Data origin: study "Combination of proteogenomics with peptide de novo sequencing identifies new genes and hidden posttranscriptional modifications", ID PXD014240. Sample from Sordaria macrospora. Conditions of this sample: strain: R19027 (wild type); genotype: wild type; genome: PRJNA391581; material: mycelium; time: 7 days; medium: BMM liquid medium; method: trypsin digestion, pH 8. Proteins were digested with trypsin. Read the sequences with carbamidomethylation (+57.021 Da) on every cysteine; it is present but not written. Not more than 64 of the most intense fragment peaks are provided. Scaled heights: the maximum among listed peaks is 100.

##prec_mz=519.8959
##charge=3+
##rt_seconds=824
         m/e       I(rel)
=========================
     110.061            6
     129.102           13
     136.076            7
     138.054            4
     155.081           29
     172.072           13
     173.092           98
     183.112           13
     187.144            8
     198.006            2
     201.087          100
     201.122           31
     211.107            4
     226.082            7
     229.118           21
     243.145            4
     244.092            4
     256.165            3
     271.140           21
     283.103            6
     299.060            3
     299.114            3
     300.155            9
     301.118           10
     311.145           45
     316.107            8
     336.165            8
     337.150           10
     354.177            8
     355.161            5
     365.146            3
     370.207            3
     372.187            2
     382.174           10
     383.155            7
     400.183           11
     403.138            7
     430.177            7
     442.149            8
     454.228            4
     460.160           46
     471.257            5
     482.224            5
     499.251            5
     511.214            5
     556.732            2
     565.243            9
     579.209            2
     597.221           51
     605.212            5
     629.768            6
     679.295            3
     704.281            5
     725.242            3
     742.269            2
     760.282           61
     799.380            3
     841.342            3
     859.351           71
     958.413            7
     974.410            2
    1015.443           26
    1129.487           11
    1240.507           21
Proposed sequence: AEVENGVVYHGSCH (prob. 99%)
Modified residues: only the fixed ones; Monoisotopic mass: 1556.6678 Da; Explained intensity: 74%; Cleavages seen: 11 of 13; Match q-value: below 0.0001; Taxon: Sordaria macrospora; Precursor neutral mass: 1556.666 Da; Specificity: one end was not made by the enzyme
Peak annotations:
Y immonium 136.076
int. NG 172.072
a2 173.092
b2 201.087
int. EV-CO 201.122
int. EV-H2O 211.107
int. EN-H2O 226.082
int. EV 229.118
int. EN 244.092
int. GVV 256.165
int. NGV 271.140
y5++ 299.114
b3 300.155
y2 316.107
int. NGVV 370.207
int. VENG 400.183
y3 403.138
y7++ 430.177
y4-H2O 442.149
y4 460.160
y10-NH3++ 556.732
y10++ 565.243
y5-H2O 579.209
y5 597.221
y11++ 629.768
y12++ 679.295
y6-H2O 742.269
y6 760.282
y7-H2O 841.342
y7 859.351
y8 958.413
y9 1015.443
y10 1129.487
y11-H2O 1240.507